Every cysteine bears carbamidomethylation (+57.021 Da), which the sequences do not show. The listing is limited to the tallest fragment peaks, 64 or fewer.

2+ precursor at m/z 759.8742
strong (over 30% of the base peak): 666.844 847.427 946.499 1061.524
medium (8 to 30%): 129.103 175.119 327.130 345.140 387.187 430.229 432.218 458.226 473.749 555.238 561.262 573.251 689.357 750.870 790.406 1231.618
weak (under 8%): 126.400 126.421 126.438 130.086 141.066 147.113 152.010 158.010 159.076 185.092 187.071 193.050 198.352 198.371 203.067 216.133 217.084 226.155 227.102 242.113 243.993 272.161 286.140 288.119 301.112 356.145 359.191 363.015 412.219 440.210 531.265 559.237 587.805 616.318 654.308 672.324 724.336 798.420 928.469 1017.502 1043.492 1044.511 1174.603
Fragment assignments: 159.076 -> a2 | 175.119 -> y1 | 187.071 -> b2 | 217.084 -> internal-DT | 272.161 -> internal-TGI | 286.140 -> internal-GID | 288.119 -> b3 | 327.130 -> b4-H2O | 345.140 -> b4 | 359.191 -> internal-TKE | 387.187 -> y7-NH3^2+ | 430.229 -> a5 | 432.218 -> y4 | 440.210 -> b5-H2O | 458.226 -> b5 | 473.749 -> y9^2+ | 531.265 -> y10^2+ | 555.238 -> b6-H2O | 561.262 -> y5 | 573.251 -> b6 | 587.805 -> y11^2+ | 616.318 -> y12^2+ | 654.308 -> b7-H2O | 666.844 -> y13^2+ | 672.324 -> b7 | 689.357 -> y6 | 750.870 -> precursor-H2O^2+ | 790.406 -> y7 | 847.427 -> y8 | 946.499 -> y9 | 1044.511 -> y10-NH3 | 1061.524 -> y10 | 1174.603 -> y11 | 1231.618 -> y12
Matches:
#1 ADTGIDVGTKEGAER (99%)
Error: +1.1 ppm | Cleavages seen: 11 of 14 | Residues the ladder does not order: A1-D2, G12-E14

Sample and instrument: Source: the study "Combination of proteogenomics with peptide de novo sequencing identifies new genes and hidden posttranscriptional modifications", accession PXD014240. Origin (species): Sordaria macrospora. Experimental condition: strain: R19027 (wild type); genotype: wild type; genome: PRJNA391581; material: mycelium; time: 7 days; medium: BMM liquid medium; method: trypsin digestion, pH 8. The sample was digested using trypsin.